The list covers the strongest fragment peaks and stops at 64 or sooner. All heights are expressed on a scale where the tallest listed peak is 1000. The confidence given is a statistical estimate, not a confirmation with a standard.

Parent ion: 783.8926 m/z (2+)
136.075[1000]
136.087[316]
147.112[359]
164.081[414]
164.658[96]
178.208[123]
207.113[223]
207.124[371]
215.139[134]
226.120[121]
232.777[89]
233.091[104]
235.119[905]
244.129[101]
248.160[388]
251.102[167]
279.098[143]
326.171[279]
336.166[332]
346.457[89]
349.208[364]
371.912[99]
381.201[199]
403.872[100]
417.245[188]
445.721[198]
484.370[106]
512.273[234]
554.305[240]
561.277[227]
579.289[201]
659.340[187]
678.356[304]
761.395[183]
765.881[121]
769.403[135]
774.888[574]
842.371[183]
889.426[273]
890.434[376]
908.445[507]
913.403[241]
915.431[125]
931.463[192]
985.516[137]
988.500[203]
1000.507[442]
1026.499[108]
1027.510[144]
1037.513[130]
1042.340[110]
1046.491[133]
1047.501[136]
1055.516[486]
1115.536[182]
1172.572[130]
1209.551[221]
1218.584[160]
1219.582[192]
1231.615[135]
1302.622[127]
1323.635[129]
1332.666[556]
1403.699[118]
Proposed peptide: (+26)-HATGSVVTEFYTTK, probability 0.80 / another sequence or form, probability 0.20
Fragment matches:
y1: 147.112
y2: 248.160
y3: 349.208
y4: 512.273
y5: 659.340
y7: 889.426
y8: 988.500
y11: 1231.615
y12: 1332.666
y13: 1403.699
b1: 164.081
b2: 235.119
b3: 336.166
b6: 579.289
b7: 678.356
b9: 908.445
b10: 1055.516
b11: 1218.584
b6-H2O: 561.277
b8-H2O: 761.395
b8-H2O^2: 381.201
b9-H2O: 890.434
b9-H2O^2: 445.721
b10-H2O: 1037.513
a1: 136.087
a2: 207.124
precursor-H2O^2: 774.888
int GSV-H2O: 226.120
int GSV: 244.129
Imm-Y: 136.075
b11+i: 1219.582

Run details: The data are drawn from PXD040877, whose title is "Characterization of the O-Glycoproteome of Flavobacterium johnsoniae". The sample was prepared from Flavobacterium johnsoniae UW101. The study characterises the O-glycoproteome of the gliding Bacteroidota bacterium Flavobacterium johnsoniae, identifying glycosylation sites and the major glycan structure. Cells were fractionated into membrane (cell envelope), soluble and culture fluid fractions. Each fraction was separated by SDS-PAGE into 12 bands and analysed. Sample details: strain: UW101; extract: SDS-PAGE gel bands, trypsin digest. Protein cleavage by trypsin. The measurements were made on Orbitrap Fusion Lumos.